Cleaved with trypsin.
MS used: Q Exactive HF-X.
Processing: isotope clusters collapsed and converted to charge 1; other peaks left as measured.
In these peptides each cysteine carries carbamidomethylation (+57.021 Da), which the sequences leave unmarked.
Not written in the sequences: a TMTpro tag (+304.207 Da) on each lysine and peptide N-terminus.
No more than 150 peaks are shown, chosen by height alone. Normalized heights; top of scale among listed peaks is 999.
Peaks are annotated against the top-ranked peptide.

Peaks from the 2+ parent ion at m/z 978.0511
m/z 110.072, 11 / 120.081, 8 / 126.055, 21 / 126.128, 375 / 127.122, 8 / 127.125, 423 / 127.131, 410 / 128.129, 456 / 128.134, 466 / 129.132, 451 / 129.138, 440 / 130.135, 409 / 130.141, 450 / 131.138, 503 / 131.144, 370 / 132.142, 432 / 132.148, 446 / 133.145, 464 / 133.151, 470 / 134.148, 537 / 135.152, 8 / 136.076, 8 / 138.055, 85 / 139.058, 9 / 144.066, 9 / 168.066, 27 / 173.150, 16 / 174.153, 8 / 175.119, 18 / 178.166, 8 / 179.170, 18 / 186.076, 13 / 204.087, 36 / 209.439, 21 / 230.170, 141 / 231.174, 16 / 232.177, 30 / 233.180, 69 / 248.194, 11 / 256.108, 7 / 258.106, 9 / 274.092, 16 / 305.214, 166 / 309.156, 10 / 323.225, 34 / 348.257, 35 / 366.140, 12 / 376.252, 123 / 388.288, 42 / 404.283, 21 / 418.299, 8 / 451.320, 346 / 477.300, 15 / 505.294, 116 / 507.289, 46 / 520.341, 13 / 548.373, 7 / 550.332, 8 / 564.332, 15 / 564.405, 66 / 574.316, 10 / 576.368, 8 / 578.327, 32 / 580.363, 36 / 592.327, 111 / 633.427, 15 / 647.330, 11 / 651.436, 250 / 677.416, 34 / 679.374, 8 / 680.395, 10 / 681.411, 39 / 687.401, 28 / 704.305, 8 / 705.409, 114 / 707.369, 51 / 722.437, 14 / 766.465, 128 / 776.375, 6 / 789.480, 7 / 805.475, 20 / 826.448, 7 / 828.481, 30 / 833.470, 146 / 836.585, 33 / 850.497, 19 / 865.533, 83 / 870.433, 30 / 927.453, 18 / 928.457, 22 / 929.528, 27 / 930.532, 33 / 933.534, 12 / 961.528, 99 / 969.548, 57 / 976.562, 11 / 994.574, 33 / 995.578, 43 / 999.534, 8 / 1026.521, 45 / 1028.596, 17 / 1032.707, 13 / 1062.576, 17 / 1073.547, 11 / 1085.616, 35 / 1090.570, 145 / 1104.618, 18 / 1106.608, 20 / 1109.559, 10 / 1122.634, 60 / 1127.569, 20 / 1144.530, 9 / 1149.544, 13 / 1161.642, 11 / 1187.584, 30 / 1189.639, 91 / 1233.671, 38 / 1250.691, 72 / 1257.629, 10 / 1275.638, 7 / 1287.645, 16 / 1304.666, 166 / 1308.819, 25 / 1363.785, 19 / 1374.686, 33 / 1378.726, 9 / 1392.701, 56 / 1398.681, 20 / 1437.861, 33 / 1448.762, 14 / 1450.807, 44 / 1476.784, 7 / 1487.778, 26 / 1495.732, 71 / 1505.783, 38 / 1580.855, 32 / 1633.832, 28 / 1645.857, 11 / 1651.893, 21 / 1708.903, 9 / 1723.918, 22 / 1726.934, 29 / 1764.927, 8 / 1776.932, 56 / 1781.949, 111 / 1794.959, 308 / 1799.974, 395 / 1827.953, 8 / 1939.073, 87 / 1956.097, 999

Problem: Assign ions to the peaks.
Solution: 451.320 y1 +K, 564.405 y2 +L, 651.436 y3 +S, 766.465 y4 +D, 865.533 y5 +V, 994.574 y6 +E, 1122.634 y7 +Q, 1250.691 y8 +Q, 1363.785 y9 +L, 1450.807 y10 +S, 376.252 b1 +A, 505.294 b2 +E, 592.327 b3 +S, 705.409 b4 +L, 833.470 b5 +Q, 961.528 b6 +Q, 1090.570 b7 +E, 1189.639 b8 +V, 1304.666 b9 +D, 633.427 y3-H2O, 1104.618 y7-H2O, 1233.671 y8-NH3, 574.316 b3-H2O, 687.401 b4-H2O, 1073.547 b7-NH3, 1287.645 b9-NH3, 348.257 a1, 477.300 a2, 564.332 a3, 677.416 a4, 805.475 a5, 933.534 a6, 1062.576 a7, 1161.642 a8, 305.214 whole tag, 126.128 reporter, 127.122 reporter, 127.125 reporter, 127.131 reporter, 128.129 reporter, 128.134 reporter, 129.132 reporter, 129.138 reporter, 130.135 reporter, 130.141 reporter, 131.138 reporter, 131.144 reporter, 132.142 reporter, 132.148 reporter, 133.145 reporter, 133.151 reporter, 134.148 reporter, 135.152 reporter

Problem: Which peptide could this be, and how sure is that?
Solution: AESLQQEVDSLK
Match confidence: almost certain, 99%

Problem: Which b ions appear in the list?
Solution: b1, b2, b3, b4, b5, b6, b7, b8 and b9.